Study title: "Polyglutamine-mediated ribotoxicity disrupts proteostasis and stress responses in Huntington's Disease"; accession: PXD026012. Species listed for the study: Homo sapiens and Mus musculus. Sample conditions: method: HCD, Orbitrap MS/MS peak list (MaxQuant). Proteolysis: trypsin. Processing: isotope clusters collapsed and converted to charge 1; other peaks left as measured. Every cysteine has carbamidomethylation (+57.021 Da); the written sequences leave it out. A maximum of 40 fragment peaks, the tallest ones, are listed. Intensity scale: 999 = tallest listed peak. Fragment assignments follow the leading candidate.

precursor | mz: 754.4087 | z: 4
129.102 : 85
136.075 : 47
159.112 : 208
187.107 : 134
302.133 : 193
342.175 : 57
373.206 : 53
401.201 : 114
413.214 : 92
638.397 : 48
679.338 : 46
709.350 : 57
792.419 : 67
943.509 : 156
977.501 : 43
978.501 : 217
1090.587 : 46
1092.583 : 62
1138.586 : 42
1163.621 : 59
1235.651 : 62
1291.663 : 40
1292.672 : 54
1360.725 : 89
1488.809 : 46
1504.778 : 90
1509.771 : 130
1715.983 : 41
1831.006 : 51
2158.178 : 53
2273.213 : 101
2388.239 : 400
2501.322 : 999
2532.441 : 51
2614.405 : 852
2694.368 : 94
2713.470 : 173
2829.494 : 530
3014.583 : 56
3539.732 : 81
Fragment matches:
y12	1360.725
y13	1488.809
y15	1715.983
y16	1831.006
y19	2158.178
y20	2273.213
y21	2388.239
y22	2501.322
y23	2614.405
y24	2713.470
y25^3	943.509
b2	187.107
b3	302.133
b4	401.201
b14-NH3	1509.771
a2	159.112
a4	373.206
p	3014.583
imm(Y)	136.075
Possible peptides:
1) SVDVILDDDLVDKVKPGDRIQVVGTYR	90%
Molecular formula: C132H220N36O44 | Calculated mass: 3013.6084 Da | Explained intensity: 67% | Backbone bonds with an ion: 11 of 26 | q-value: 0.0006 | From protein: DNA replication licensing factor MCM3 (Mcm3, P25206) | Location: 216-242 | Protein's organism: Mus musculus